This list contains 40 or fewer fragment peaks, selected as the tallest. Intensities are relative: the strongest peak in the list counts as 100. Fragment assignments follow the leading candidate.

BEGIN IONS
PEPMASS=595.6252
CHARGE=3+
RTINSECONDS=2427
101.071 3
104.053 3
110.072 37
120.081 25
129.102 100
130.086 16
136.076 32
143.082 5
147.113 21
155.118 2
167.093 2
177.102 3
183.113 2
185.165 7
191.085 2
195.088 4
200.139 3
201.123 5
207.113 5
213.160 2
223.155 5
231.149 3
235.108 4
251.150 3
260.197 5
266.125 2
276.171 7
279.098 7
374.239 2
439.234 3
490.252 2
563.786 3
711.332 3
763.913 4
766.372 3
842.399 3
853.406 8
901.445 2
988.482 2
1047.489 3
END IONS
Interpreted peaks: 147.113 y1 +K, 260.197 y2 +I, 374.239 y3 +N, 766.372 y7, 853.406 y8 +S, 1047.489 y10 +GH, 276.171 b2 +FK, 439.234 b3 +Y, 129.102 y1-H2O, 130.086 y1-NH3, 167.093 int. GH-CO, 195.088 int. GH, 266.125 int. AGH, 279.098 int. YD, 110.072 imm(H), 120.081 imm(F), 136.076 imm(Y)
Rank 1: FKYDIAGHSGDGYNIK
Confidence: confident
Modified residues: none
Elemental formula: C81H117N21O25
Precursor error: +0.5 ppm
Matched intensity: 79%
Bond coverage: 8 of 15
Protein match: von Willebrand factor A domain-containing protein 8 (Vwa8, Q8CC88)
Measured neutral mass: 1783.854 Da
Order not fixed by the main ion series: F1-K2, D4-A6, G7-H8, G10-Y13

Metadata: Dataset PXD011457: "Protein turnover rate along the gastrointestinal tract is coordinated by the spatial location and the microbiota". Sample species: Mus musculus. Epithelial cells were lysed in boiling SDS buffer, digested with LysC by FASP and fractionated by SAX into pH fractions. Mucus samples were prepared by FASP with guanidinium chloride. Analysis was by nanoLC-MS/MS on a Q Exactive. Experimental condition: fraction: SAX fraction pH 3. Fragmented using HCD.